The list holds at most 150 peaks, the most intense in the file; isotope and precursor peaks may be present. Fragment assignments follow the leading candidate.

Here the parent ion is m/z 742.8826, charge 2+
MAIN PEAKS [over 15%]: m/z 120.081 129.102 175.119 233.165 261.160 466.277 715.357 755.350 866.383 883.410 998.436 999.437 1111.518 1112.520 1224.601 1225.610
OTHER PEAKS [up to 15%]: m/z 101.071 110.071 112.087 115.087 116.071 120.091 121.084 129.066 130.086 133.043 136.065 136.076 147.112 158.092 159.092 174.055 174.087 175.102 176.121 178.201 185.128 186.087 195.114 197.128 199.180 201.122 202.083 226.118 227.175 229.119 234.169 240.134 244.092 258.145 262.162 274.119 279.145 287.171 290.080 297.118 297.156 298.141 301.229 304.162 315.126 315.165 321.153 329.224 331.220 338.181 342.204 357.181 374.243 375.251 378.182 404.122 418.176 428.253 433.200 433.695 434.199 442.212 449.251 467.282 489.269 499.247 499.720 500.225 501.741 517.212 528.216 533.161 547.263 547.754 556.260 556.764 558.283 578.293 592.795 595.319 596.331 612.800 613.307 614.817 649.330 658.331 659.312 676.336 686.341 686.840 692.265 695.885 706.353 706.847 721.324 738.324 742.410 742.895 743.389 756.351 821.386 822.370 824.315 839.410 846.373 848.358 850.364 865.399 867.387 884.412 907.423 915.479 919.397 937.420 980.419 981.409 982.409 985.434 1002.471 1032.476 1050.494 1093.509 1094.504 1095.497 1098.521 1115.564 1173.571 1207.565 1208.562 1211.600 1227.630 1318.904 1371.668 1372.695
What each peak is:
101.071,immonium Q
112.087,immonium R-NH3
120.081,immonium F
121.084,immonium F 13C
133.043,immonium C(cam)
136.076,immonium Y
158.092,y1-NH3
175.119,y1
176.121,y1 13C
199.180,LL-CO internal
201.122,LD-CO internal
227.175,LL internal
229.119,LD internal
233.165,a2
234.169,a2 13C
240.134,EK-H2O internal
244.092,DQ internal
258.145,EK internal
261.160,b2
262.162,b2 13C
290.080,C[Carbamidomethyl]E internal
321.153,y2-NH3
338.181,y2
342.204,LLD internal
374.243,b3
378.182,y5++
404.122,DQC[Carbamidomethyl] internal
418.176,C[Carbamidomethyl]EK internal
433.200,y6-H2O++
433.695,y6-NH3++
434.199,y6-NH3++ 13C
442.212,y6++
449.251,y3-NH3
466.277,y3
467.282,y3 13C
489.269,FLLD internal
499.720,y7++
500.225,y7++ 13C
547.263,y8-H2O++
547.754,y8-NH3++
556.260,y8++
556.764,y8++ 13C
578.293,y4-NH3
595.319,y4
612.800,y9++
686.341,y10++
686.840,y10++ 13C
738.324,y5-NH3
755.350,y5
756.351,y5 13C
865.399,y6-H2O
866.383,y6-NH3
867.387,y6-NH3 13C
883.410,y6
884.412,y6 13C
980.419,y7-H2O
981.409,y7-NH3
982.409,y7-NH3 13C
998.436,y7
999.437,y7 13C
1002.471,b8-NH3
1093.509,y8-H2O
1094.504,y8-NH3
1111.518,y8
1112.520,y8 13C
1207.565,y9-NH3
1208.562,y9-NH3 13C
1224.601,y9
1225.610,y9 13C
1371.668,y10
Proposed peptide: LFLLDQC[Carbamidomethyl]EKYR
Probability: 0.99
Also possible: none
Molecular formula: C67H105N17O19S
Calculated mass: 1483.7493 Da
Matched intensity: 78%
Backbone bonds with an ion: 10 of 10
Precursor neutral mass: 1483.751 Da

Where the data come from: Recorded for this sample: run type: standard. The method of fragmentation was HCD. Material: synthetic peptides.